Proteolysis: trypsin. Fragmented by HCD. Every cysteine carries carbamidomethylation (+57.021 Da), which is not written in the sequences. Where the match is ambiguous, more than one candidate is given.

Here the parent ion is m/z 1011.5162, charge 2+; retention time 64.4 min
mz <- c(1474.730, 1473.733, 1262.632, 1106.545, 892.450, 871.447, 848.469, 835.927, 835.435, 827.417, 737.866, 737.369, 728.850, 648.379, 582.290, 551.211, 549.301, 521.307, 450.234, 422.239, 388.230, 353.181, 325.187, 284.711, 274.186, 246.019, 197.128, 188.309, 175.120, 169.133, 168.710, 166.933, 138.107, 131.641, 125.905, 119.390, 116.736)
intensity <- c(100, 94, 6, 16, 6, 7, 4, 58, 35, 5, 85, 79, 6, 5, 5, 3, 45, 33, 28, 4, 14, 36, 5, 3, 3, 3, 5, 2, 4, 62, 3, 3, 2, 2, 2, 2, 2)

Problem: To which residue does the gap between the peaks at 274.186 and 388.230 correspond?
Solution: Difference 114.044, in line with asparagine (N) (residue mass 114.043).

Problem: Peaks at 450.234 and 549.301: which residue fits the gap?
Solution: Gap: 99.067 | Match: valine (V) | Residue mass: 99.068

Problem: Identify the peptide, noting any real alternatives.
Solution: [-17.0265]-QGLAPVPNGVDVDEFINVR
Estimated probability: 0.99

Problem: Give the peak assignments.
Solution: 175.120: y(1), 274.186: y(2), 388.230: y(3), 648.379: y(5), 892.450: y(7), 1106.545: y(9), 1262.632: y(11), 1473.733: y(13), 737.369: y(13)(2+), 835.435: y(15)(2+), 353.181: b(4), 450.234: b(5), 549.301: b(6), 728.850: y(13)-17(2+), 325.187: a(4), 422.239: a(5), 521.307: a(6), 169.133: int. PV-28, 197.128: int. PV, 582.290: int. PNGVDV, 737.866: y(13)(2+) 13C, 1474.730: y(13) 13C

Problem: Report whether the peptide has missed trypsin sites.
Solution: Count: 0.

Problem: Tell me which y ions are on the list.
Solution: y1, y2, y3, y5, y7, y9, y11, y13 and y15.

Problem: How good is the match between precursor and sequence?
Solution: The calculated m/z comes out at 1011.5182, for an error of -2.0 ppm.